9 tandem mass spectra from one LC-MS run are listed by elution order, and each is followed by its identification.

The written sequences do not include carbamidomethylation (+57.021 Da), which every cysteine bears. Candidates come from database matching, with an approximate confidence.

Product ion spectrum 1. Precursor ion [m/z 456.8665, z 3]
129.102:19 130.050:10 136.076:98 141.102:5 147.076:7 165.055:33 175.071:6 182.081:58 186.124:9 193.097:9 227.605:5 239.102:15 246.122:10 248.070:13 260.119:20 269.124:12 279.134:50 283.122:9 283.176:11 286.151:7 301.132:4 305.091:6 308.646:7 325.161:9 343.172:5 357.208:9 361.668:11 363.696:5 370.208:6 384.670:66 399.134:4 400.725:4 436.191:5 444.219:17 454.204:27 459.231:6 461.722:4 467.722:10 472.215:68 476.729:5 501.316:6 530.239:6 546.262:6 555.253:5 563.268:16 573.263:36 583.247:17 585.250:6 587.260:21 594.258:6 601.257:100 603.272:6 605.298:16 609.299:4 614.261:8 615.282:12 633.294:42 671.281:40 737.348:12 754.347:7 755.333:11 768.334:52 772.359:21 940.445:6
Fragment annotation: {"182.081": "y1", "239.102": "y2", "399.134": "y3", "614.261": "y5", "671.281": "y6", "768.334": "y7", "384.670": "y7(2+)", "286.151": "b2", "343.172": "b3", "472.215": "b4", "601.257": "b5", "301.132": "b5(2+)", "755.333": "b7", "594.258": "b11(2+)", "269.124": "b2-NH3", "325.161": "b3-H2O", "454.204": "b4-H2O", "227.605": "b4-H2O(2+)", "583.247": "b5-H2O", "476.729": "b9-H2O(2+)", "585.250": "b11-H2O(2+)", "444.219": "a4", "573.263": "a5", "186.124": "int. GK", "248.070": "int. SC", "283.176": "int. PGK", "305.091": "int. SCG", "370.208": "int. PGKS", "530.239": "int. PGKSC", "587.260": "int. PGKSCG", "136.076": "imm(Y)"}
Candidates: {"ERGEEPGKSCGY": "confident"}
Molecular formula: C55H85N17O22S
Monoisotopic mass: 1367.5776 Da
Error: +0.1 ppm
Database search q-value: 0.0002
From protein: ATP-dependent RNA helicase A (DHX9, Q08211)
Species: Homo sapiens

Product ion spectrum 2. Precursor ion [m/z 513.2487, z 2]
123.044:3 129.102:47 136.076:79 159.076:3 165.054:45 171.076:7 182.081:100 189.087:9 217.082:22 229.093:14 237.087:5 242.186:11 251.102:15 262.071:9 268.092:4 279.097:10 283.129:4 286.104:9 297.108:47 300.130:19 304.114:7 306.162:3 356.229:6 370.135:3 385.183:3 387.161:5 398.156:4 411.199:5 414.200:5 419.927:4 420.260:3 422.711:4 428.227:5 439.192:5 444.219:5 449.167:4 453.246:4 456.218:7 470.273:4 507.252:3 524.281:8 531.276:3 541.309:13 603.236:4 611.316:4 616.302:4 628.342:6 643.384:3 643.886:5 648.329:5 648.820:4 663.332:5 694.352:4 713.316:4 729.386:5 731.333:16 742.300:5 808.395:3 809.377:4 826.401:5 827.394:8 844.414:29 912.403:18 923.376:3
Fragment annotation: {"182.081": "y1", "297.108": "y2", "398.156": "y3", "912.403": "y8", "242.186": "b2", "356.229": "b3", "470.273": "b4", "541.309": "b5", "628.342": "b6", "729.386": "b7", "844.414": "b8", "422.711": "b8(2+)", "279.097": "y2-H2O", "453.246": "b4-NH3", "524.281": "b5-NH3", "611.316": "b6-NH3", "306.162": "b6-NH3(2+)", "826.401": "b8-H2O", "827.394": "b8-NH3", "414.200": "b8-NH3(2+)", "159.076": "int. AS", "171.076": "int. ST-H2O", "189.087": "int. ST", "217.082": "int. TD", "229.093": "int. NN", "286.104": "int. STD-H2O", "300.130": "int. NNA", "304.114": "int. STD", "387.161": "int. NNAS", "428.227": "int. KNNA", "136.076": "imm(Y)"}
Candidates: {"IKNNASTDY": "confident"}
Molecular formula: C43H68N12O17
Monoisotopic mass: 1024.4825 Da
Error: +0.3 ppm
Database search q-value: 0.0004
From protein: Large ribosomal subunit protein uL3 (RPL3, P39023)
Species: Homo sapiens

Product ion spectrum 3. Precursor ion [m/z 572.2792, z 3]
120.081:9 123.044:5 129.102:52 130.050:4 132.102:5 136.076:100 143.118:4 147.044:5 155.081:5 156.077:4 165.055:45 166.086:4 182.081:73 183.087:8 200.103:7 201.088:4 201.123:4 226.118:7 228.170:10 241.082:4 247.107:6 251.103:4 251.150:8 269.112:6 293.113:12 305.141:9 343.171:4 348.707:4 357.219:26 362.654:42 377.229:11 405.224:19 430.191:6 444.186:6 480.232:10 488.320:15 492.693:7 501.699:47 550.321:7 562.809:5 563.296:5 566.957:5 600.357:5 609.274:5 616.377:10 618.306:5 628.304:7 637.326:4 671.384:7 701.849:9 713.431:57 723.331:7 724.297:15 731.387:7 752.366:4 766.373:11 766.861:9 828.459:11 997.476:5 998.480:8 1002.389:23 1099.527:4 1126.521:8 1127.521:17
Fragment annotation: {"132.102": "y1", "488.320": "y4", "616.377": "y5", "713.431": "y6", "357.219": "y6(2+)", "828.459": "y7", "343.171": "b3", "480.232": "b4", "609.274": "b5", "305.141": "b5(2+)", "724.297": "b6", "362.654": "b6(2+)", "444.186": "b7(2+)", "1002.389": "b8", "501.699": "b8(2+)", "348.707": "y6-NH3(2+)", "492.693": "b8-H2O(2+)", "201.123": "int. TV", "226.118": "int. PQ", "136.076": "imm(Y)"}
Candidates: {"ARDHEDYDPQTVRL": "confident"}
Molecular formula: C72H111N23O26
Monoisotopic mass: 1713.8071 Da
Error: +5.1 ppm
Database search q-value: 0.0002
From protein: Ubiquitin carboxyl-terminal hydrolase 9X (USP9X, Q93008)
Species: Homo sapiens

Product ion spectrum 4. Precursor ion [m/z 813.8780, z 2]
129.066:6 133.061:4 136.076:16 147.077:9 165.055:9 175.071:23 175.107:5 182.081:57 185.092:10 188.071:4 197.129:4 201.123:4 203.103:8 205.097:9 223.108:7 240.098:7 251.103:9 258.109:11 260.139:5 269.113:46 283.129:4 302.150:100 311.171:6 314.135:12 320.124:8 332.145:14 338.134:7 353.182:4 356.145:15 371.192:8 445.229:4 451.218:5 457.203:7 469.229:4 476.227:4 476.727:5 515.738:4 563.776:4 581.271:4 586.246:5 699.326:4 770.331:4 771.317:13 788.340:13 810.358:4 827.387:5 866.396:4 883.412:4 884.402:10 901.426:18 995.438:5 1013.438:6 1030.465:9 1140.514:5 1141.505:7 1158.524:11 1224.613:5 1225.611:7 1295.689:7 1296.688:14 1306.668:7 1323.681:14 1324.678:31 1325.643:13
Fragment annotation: {"182.081": "y1", "269.113": "y2", "356.145": "y3", "469.229": "y4", "203.103": "b2", "332.145": "b3", "445.229": "b4", "788.340": "b7", "901.426": "b8", "1030.465": "b9", "1158.524": "b10", "251.103": "y2-H2O", "338.134": "y3-H2O", "451.218": "y4-H2O", "185.092": "b2-H2O", "314.135": "b3-H2O", "770.331": "b7-H2O", "771.317": "b7-NH3", "883.412": "b8-H2O", "884.402": "b8-NH3", "1013.438": "b9-NH3", "1140.514": "b10-H2O", "1141.505": "b10-NH3", "175.107": "a2", "147.077": "int. SS-CO", "175.071": "int. SS", "201.123": "int. IS", "240.098": "int. EQ-H2O", "258.109": "int. EQ", "353.182": "int. IEQ-H2O", "371.192": "int. IEQ", "457.203": "int. IDNN", "136.076": "imm(Y)"}
Candidates: {"TTEIDNNIEQISSY": "confident"}
Molecular formula: C68H107N17O29
Monoisotopic mass: 1625.7421 Da
Error: -0.4 ppm
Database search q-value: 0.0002
From protein: Keratin, type I cytoskeletal 10 (KRT10, P13645)
Species: Homo sapiens

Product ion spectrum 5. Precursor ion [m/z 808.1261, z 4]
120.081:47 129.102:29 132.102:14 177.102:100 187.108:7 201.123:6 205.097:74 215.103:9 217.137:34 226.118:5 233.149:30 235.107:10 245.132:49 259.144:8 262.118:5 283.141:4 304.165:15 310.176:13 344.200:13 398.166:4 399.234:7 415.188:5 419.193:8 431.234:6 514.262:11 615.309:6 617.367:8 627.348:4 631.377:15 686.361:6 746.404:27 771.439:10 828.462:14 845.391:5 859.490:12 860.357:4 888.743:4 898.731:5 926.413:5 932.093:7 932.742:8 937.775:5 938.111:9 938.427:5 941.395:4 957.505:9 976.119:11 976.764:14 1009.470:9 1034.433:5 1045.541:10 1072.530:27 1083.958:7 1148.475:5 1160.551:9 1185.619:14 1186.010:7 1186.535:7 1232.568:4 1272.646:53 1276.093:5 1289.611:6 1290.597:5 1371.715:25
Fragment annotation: {"132.102": "y1", "233.149": "y2", "631.377": "y6", "746.404": "y7", "859.490": "y8", "1045.541": "y10", "1289.611": "y12", "888.743": "y25(3+)", "937.775": "y26(3+)", "976.119": "y27(3+)", "205.097": "b2", "304.165": "b3", "419.193": "b4", "1186.010": "b22(2+)", "1083.958": "b20-H2O(2+)", "177.102": "a2", "187.108": "int. VD-CO", "201.123": "int. VT", "215.103": "int. VD", "262.118": "int. FN", "399.234": "int. GNKV", "120.081": "imm(F)", "938.111": "y26(3+)+i"}
Candidates: {"GFVDFNSEEDAKAAKEAMEDGEIDGNKVTL": "probable"}
Molecular formula: C137H213N35O53S
Monoisotopic mass: 3228.4769 Da
Error: -0.5 ppm
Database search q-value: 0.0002
From protein: Nucleolin (NCL, P19338)
Species: Homo sapiens

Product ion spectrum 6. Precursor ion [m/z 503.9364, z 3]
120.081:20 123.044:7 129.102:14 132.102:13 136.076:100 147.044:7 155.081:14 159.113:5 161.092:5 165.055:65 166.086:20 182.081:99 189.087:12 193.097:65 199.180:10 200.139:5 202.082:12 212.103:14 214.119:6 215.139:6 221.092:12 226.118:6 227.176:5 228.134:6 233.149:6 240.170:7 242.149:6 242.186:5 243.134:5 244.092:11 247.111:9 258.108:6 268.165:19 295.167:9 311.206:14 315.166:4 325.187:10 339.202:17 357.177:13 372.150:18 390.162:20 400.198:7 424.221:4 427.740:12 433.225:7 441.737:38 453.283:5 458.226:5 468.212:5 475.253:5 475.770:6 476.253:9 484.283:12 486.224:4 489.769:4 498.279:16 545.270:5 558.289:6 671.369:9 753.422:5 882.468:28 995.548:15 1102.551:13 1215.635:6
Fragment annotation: {"182.081": "y1", "295.167": "y2", "221.092": "b2", "545.270": "b5", "1102.551": "b10", "1215.635": "b11", "193.097": "a2", "325.187": "int. PNL", "357.177": "int. NEL", "453.283": "int. PNLK", "136.076": "imm(Y)"}
Candidates: {"GYPNLKSVNELIY": "probable"}
Molecular formula: C70H108N16O21
Monoisotopic mass: 1508.7875 Da
Error: -0.1 ppm
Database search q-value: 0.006
From protein: Large ribosomal subunit protein uL30 (RPL7, P18124)
Species: Homo sapiens

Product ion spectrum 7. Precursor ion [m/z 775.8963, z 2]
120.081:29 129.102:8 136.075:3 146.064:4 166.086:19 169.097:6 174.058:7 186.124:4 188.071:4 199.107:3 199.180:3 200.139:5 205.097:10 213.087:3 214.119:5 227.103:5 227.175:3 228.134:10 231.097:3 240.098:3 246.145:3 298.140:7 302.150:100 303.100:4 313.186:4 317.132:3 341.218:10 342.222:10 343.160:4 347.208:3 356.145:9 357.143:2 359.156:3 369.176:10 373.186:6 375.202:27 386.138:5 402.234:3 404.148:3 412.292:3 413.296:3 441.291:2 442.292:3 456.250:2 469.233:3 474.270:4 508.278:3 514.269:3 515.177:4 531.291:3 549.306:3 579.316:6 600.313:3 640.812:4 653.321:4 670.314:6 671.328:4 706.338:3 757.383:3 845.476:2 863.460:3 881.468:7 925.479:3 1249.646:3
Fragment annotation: {"205.097": "y1", "302.150": "y2", "373.186": "y3", "670.314": "y6", "313.186": "b4", "671.328": "b7", "881.468": "b9", "1249.646": "b13", "653.321": "b7-H2O", "863.460": "b9-H2O", "298.140": "int. PAE", "359.156": "int. QTE", "369.176": "int. PAEA", "508.278": "int. PLPAE", "579.316": "int. PLPAEA"}
Candidates: {"AALGQTEPLPAEAPW": "probable"}
Molecular formula: C71H107N17O22
Monoisotopic mass: 1549.7777 Da
Error: +0.3 ppm
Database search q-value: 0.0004
From protein: Rho guanine nucleotide exchange factor 2 (ARHGEF2, Q92974)
Species: Homo sapiens

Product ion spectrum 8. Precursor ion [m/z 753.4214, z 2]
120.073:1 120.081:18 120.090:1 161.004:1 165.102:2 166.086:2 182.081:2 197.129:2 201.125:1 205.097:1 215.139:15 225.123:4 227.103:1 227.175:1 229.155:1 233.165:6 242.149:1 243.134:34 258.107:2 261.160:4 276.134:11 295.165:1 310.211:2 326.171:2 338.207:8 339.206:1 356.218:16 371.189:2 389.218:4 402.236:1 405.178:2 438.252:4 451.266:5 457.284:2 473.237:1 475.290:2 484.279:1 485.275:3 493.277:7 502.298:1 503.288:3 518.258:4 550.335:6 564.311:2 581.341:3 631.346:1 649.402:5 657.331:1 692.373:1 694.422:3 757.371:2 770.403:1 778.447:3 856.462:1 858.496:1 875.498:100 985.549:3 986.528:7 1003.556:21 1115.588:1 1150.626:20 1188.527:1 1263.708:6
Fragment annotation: {"182.081": "y1", "295.165": "y2", "451.266": "y3", "550.335": "y4", "649.402": "y5", "778.447": "y6", "875.498": "y7", "438.252": "y7(2+)", "1003.556": "y8", "1150.626": "y9", "1263.708": "y10", "243.134": "b2", "356.218": "b3", "503.288": "b4", "631.346": "b5", "985.549": "y8-H2O", "986.528": "y8-NH3", "493.277": "y8-H2O(2+)", "225.123": "b2-H2O", "338.207": "b3-H2O", "485.275": "b4-H2O", "215.139": "a2", "475.290": "a4", "227.103": "int. PE", "227.175": "int. LL", "233.165": "int. LF-CO", "261.160": "int. LF", "276.134": "int. FQ", "326.171": "int. PEV", "389.218": "int. LFQ", "581.341": "int. PEVVR", "694.422": "int. PEVVRI", "120.081": "imm(F)"}
Candidates: {"ELLFQPEVVRIY": "confident"}
Molecular formula: C72H112N16O19
Monoisotopic mass: 1504.8290 Da
Error: -0.5 ppm
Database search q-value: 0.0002
From protein: Catenin delta-1 (CTNND1, O60716)
Species: Homo sapiens

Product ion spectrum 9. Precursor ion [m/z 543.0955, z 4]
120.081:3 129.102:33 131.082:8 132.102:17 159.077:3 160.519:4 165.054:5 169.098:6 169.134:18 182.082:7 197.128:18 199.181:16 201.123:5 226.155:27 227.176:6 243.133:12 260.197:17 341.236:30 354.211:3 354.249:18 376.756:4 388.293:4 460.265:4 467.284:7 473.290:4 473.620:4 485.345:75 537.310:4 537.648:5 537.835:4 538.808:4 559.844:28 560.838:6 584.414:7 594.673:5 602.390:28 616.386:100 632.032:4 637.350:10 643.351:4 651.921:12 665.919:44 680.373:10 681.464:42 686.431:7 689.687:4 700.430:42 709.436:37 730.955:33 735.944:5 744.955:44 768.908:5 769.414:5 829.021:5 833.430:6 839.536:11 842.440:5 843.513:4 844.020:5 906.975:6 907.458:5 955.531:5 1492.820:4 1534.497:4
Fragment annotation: {"132.102": "y1", "260.197": "y2", "388.293": "y3", "485.345": "y4", "584.414": "y5", "681.464": "y6", "341.236": "y6(2+)", "376.756": "y7(2+)", "839.536": "y8", "559.844": "b11(2+)", "616.386": "b12(2+)", "665.919": "b13(2+)", "709.436": "b14(2+)", "473.290": "b14(3+)", "744.955": "b15(2+)", "120.081": "b2-NH3(2+)", "700.430": "b14-H2O(2+)", "735.944": "b15-H2O(2+)", "131.082": "int. GT-CO", "159.077": "int. GT", "169.098": "int. PA", "169.134": "int. PV-CO", "197.128": "int. PV", "199.181": "int. LI-CO", "226.155": "int. PK", "227.176": "int. LI", "354.249": "int. PKK", "473.620": "b14(3+)+i"}
Candidates: {"VRLIPAPRGTGIVSAPVPKKL": "confident"}
Molecular formula: C100H177N29O24
Monoisotopic mass: 2168.3521 Da
Error: +0.4 ppm
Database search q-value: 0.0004
From protein: Small ribosomal subunit protein uS5 (RPS2, P15880)
Species: Homo sapiens

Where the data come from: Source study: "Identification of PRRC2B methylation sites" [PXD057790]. The sample derives from Homo sapiens. Conditions of this sample: strain: HEK 293T; extract: chymotrypsin digest. The sample was digested using chymotrypsin. Mass spectrometer: Q Exactive. Fragmentation method: HCD.